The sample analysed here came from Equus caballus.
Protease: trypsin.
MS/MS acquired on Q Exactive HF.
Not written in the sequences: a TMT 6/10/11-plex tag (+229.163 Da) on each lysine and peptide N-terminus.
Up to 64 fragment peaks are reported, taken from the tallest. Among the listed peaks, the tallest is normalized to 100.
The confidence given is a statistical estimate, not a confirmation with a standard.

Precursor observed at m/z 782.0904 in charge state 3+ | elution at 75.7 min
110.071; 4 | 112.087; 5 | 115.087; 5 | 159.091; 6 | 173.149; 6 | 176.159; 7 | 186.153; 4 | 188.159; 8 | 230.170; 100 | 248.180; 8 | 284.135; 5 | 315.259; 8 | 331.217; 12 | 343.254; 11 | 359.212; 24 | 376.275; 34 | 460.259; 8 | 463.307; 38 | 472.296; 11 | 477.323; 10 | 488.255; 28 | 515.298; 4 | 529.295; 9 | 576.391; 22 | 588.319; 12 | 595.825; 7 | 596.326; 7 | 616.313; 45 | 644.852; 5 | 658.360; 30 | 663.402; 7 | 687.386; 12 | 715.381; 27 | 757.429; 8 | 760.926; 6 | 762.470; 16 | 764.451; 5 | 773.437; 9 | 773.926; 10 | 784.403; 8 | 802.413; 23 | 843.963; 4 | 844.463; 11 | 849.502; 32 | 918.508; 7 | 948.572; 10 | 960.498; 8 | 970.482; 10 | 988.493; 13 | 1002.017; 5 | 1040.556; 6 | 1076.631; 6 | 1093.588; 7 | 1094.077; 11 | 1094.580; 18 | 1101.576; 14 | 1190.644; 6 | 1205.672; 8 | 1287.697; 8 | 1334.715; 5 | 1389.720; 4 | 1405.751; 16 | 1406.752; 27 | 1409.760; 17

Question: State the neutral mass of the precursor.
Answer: 2343.249 Da. Working: subtract the proton mass 1.00728 from the m/z, then multiply by 3.

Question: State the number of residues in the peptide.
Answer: Peptide length = 17 residues.

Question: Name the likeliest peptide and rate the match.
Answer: LEADVSGRPPPTMTWTK
Estimated probability: 0.99

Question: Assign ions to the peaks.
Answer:
y1	376.275
y2	477.323
y3	663.402
y4	764.451
y7	1093.588
y8	1190.644
y8++	595.825
y9	1287.697
y13++	843.963
b1	343.254
b2	472.296
b4	658.360
b5	757.429
b6	844.463
b8++	529.295
b8-NH3	1040.556
a1	315.259
R-NH3 immonium	112.087
W immonium	159.091
intact tag	230.170
y8++ isotope	596.326
Probable co-eluting peptide: EEQVSWLSK [z=2] - y2 463.307, b2 488.255, y3 576.391, b3 616.313, b4 715.381, y4 762.470, b5 802.413, y5 849.502, y6 948.572, b6 988.493, y7 1076.631, b7 1101.576, y8 1205.672